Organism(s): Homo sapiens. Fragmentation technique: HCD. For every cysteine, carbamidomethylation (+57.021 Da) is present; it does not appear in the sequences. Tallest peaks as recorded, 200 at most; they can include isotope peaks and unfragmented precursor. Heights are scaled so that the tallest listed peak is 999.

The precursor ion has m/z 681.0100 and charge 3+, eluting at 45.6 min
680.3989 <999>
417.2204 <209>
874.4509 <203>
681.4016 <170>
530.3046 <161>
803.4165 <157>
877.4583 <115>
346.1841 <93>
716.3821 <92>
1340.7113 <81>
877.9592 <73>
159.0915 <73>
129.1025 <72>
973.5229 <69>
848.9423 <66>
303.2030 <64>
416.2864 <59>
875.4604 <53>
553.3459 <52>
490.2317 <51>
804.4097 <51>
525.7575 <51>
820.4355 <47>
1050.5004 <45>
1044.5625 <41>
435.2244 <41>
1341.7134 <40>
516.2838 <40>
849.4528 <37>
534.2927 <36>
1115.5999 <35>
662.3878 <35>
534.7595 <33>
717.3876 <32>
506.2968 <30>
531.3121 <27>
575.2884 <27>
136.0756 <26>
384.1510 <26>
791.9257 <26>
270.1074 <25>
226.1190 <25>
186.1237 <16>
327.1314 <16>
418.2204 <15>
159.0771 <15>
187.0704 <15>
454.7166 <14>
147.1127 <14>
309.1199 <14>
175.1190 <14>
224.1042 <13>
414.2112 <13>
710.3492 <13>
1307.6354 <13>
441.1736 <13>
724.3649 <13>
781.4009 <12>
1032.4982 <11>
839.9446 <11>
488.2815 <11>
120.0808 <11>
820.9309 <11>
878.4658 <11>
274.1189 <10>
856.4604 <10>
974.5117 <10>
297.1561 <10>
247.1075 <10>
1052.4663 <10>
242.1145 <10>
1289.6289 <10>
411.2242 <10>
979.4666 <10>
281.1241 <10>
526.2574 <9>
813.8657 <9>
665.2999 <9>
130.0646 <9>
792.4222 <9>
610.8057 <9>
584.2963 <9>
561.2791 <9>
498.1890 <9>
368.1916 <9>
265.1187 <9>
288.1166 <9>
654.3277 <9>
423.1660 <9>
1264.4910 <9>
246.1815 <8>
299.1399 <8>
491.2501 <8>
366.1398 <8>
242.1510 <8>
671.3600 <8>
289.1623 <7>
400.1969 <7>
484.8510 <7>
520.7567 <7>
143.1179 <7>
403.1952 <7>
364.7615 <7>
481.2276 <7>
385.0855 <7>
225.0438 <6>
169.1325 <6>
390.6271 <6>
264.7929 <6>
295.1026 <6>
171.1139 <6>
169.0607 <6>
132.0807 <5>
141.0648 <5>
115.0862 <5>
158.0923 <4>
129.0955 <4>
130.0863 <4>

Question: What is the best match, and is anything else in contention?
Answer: EGTGGGGGKPQAAVASWLAGGGR
Estimated probability: 99%
Other possibilities: nothing close

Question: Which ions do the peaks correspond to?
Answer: 143.1179: int AV-CO; 158.0923: y(1)-NH3+; 159.0771: a(2)+; 159.0915: immonium W; 169.0607: b(2)-H2O+; 171.1139: int AV; 175.1190: y(1)+; 186.1237: int GK; 187.0704: b(2)+; 226.1190: int PQ; 242.1510: int AAV; 270.1074: b(3)-H2O+; 274.1189: int SW; 288.1166: b(3)+; 289.1623: y(3)+; 297.1561: int PQA; 327.1314: b(4)-H2O+; 346.1841: y(4)+; 368.1916: int PQAA; 384.1510: b(5)-H2O+; 400.1969: y(5)-NH3+; 417.2204: y(5)+; 418.2204: y(5)+ 13C; 441.1736: b(6)-H2O+; 454.7166: b(11)-H2O++; 490.2317: b(12)-H2O++; 498.1890: b(7)-H2O+; 525.7575: b(13)-H2O++; 526.2574: b(13)-H2O++ 13C; 530.3046: y(6)+; 531.3121: y(6)+ 13C; 534.7595: b(13)++; 575.2884: b(14)-H2O++; 584.2963: b(14)++; 610.8057: b(15)-H2O++; 654.3277: b(16)-H2O++; 716.3821: y(7)+; 717.3876: y(7)+ 13C; 791.9257: y(17)++; 792.4222: y(17)++ 13C; 803.4165: y(8)+; 820.4355: y(18)++; 820.9309: y(18)++ 13C; 839.9446: y(19)-H2O++; 848.9423: y(19)++; 874.4509: y(9)+; 875.4604: y(9)+ 13C; 877.4583: y(20)++; 877.9592: y(20)++ 13C; 878.4658: y(20)++ 13C2; 973.5229: y(10)+; 979.4666: b(12)-H2O+; 1044.5625: y(11)+; 1050.5004: b(13)-H2O+; 1115.5999: y(12)+; 1307.6354: b(16)-H2O+; 1340.7113: y(14)+; 1341.7134: y(14)+ 13C